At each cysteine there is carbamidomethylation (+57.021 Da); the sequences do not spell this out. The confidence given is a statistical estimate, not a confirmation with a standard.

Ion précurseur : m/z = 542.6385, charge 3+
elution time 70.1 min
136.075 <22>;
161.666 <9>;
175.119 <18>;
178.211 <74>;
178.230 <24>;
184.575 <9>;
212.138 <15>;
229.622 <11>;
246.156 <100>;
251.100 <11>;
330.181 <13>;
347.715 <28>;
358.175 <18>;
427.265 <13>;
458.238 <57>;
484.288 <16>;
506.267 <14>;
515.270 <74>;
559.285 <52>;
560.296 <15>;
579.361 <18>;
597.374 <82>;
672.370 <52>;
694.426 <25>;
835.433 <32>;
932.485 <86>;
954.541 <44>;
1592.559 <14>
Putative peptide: GK[+114.0429]LALPPYLTPDAR 0.99
PTMs: a diglycine remnant of ubiquitin on K2 | Formula: C74H120N20O21 | Monoisotopic mass: 1624.8937 Da | Organism: Homo sapiens | Observed mass: 1624.894 Da | Order not fixed by the main ion series: G1-A4, P11-D12
Ions assigned: imm(Y) 136.075, y1+ 175.119, y4++ 229.622, y2+ 246.156, b6++ 347.715, int. PPY 358.175, int. K[+114.0429]LA 427.265, y4+ 458.238, b4+ 484.288, y9-H2O++ 506.267, y9++ 515.270, y5+ 559.285, b5-H2O+ 579.361, b5+ 597.374, y6+ 672.370, b6+ 694.426, y7+ 835.433, y8+ 932.485, b8+ 954.541

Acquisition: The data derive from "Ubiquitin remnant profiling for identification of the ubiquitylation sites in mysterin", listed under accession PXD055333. The sample derives from Homo sapiens. Experimental condition: strain: HEK293T; material: cells; genotype: mysterin RING finger mutant (H4014N) overexpression; extract: K-ε-GG ubiquitin remnant peptide enrichment. The enzyme used for digestion was trypsin. Data were collected with HCD fragmentation on Orbitrap Fusion Lumos.